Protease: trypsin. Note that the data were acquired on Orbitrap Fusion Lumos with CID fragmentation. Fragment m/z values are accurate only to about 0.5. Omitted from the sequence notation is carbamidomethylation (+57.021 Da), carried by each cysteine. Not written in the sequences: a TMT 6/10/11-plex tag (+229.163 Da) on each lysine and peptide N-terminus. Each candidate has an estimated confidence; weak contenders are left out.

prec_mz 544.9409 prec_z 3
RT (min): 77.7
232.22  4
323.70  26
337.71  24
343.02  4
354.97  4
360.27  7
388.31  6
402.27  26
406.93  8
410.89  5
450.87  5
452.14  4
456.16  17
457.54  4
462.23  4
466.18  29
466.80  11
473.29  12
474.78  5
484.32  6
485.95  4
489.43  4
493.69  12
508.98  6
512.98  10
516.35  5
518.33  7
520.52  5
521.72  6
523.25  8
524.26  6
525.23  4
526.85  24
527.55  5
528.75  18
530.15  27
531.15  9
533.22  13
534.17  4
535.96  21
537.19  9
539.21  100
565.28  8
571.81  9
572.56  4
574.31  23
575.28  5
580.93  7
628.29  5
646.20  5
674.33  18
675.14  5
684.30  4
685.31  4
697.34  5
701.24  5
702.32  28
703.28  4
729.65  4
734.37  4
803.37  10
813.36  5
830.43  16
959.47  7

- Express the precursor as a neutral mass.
  1631.801 Da. Working: subtract the proton mass 1.00728 from the m/z, then multiply by 3.

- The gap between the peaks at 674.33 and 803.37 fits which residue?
  The gap amounts to 129.04; the matching residue is glutamate (E) at residue mass 129.04.

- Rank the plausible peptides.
  CFHEQQTLQGR 0.99

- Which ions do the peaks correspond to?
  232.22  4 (y2+)
323.70  26 (none)
337.71  24 (b3++)
343.02  4 (none)
354.97  4 (none)
360.27  7 (y3+)
388.31  6 (none)
402.27  26 (b4++)
406.93  8 (none)
410.89  5 (none)
450.87  5 (none)
452.14  4 (none)
456.16  17 (y4-NH3+)
457.54  4 (none)
462.23  4 (none)
466.18  29 (b5++)
466.80  11 (none)
473.29  12 (y4+)
474.78  5 (none)
484.32  6 (none)
485.95  4 (none)
489.43  4 (none)
493.69  12 (none)
508.98  6 (none)
512.98  10 (none)
516.35  5 (none)
518.33  7 (none)
520.52  5 (none)
521.72  6 (none)
523.25  8 (none)
524.26  6 (none)
525.23  4 (none)
526.85  24 (none)
527.55  5 (none)
528.75  18 (none)
530.15  27 (b6++)
531.15  9 (none)
533.22  13 (none)
534.17  4 (none)
535.96  21 (none)
537.19  9 (none)
539.21  100 (precursor-H2O+++)
565.28  8 (none)
571.81  9 (b7-H2O++)
572.56  4 (none)
574.31  23 (y5+)
575.28  5 (y5+ isotope)
580.93  7 (b7++)
628.29  5 (none)
646.20  5 (none)
674.33  18 (b3+)
675.14  5 (b3+ isotope)
684.30  4 (none)
685.31  4 (none)
697.34  5 (none)
701.24  5 (none)
702.32  28 (y6+)
703.28  4 (y6+ isotope)
729.65  4 (none)
734.37  4 (none)
803.37  10 (b4+)
813.36  5 (none)
830.43  16 (y7+)
959.47  7 (y8+)

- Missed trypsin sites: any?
  Count: 0.

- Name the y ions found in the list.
  y2, y3, y4, y5, y6, y7 and y8.